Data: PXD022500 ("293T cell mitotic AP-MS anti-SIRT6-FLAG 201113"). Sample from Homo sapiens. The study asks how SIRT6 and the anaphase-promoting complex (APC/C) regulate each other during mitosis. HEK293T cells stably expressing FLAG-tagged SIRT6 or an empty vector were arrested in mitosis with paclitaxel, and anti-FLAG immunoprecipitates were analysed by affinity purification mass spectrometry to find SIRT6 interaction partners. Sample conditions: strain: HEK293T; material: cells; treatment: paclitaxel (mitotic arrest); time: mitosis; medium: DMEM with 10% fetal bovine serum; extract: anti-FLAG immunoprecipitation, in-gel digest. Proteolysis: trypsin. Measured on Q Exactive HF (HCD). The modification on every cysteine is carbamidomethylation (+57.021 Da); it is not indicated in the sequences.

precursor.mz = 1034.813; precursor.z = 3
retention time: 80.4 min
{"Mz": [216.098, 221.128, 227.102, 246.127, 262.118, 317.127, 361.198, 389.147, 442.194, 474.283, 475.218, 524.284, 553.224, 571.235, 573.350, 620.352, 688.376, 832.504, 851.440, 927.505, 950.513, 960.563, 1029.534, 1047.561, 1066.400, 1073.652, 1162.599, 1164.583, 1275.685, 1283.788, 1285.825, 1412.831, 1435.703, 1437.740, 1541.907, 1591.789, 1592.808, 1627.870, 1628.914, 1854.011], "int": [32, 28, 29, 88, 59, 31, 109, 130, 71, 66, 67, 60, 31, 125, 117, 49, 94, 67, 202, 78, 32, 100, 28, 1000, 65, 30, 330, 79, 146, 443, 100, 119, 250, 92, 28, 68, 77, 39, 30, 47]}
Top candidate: TFNDSEQEDLQGFGVCLDPVYDVIWR (confidence 90%)
Formula: C138H200N34O46S; Bond coverage: 12 of 25; Source protein: E3 ubiquitin-protein ligase MYCBP2 (MYCBP2, O75592); Position in protein: 1114-1139; Organism: Homo sapiens; Measured neutral mass: 3101.417 Da
Annotated peaks:
1047.561	y8+
1162.599	y9+
1435.703	y11+
851.440	y6+
1275.685	y10+
389.147	internal CLD
573.350	y4+
361.198	y2+
688.376	y5+
1591.789	y13+
475.218	internal DPVY
474.283	y3+
1066.400	b9+
524.284	y8++
262.118	internal FN
950.513	y7+
317.127	internal GVC
221.128	a2+